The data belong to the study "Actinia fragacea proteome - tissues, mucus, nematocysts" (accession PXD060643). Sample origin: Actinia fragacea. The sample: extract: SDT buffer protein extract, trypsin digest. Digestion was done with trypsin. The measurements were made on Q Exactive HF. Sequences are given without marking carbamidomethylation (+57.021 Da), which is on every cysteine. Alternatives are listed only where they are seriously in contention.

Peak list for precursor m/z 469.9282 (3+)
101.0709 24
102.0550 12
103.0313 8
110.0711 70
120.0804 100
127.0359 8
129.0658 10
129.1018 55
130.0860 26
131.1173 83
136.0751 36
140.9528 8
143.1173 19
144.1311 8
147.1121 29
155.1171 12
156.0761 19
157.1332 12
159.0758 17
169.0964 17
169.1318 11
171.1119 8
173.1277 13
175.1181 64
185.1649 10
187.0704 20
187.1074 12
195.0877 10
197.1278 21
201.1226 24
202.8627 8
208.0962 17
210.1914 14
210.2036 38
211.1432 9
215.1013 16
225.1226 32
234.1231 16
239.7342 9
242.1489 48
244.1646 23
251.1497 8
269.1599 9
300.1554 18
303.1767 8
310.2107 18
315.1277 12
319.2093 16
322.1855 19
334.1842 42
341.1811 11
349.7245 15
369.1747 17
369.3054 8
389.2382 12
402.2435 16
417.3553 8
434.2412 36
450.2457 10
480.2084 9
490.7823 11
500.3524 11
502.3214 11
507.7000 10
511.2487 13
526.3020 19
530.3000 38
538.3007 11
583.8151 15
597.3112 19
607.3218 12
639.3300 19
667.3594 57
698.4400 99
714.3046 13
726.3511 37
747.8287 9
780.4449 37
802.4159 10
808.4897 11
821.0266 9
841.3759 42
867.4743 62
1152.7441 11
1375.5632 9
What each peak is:
175.1181 → y1
402.2435 → y3
530.3000 → y4
667.3594 → y5
334.1842 → y5^2+
780.4449 → y6
867.4743 → y7
434.2412 → y7^2+
490.7823 → y8^2+
526.3020 → y9^2+
583.8151 → y10^2+
242.1489 → b2
639.3300 → y11-NH3^2+
225.1226 → b2-NH3
300.1554 → int. DAL
315.1277 → int. QDA
101.0709 → Imm-Q
110.0711 → Imm-H
Match: LQDALSLHQLNR - 99%
PTMs: none
Calculated monoisotopic mass: 1406.7630 Da
Mass error: -0.2 ppm
Explained intensity: 33%
Cleavages seen: 9 of 11
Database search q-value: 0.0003
Measured neutral mass: 1406.763 Da
Stretches of unproven order: L1-Q2, L10-N11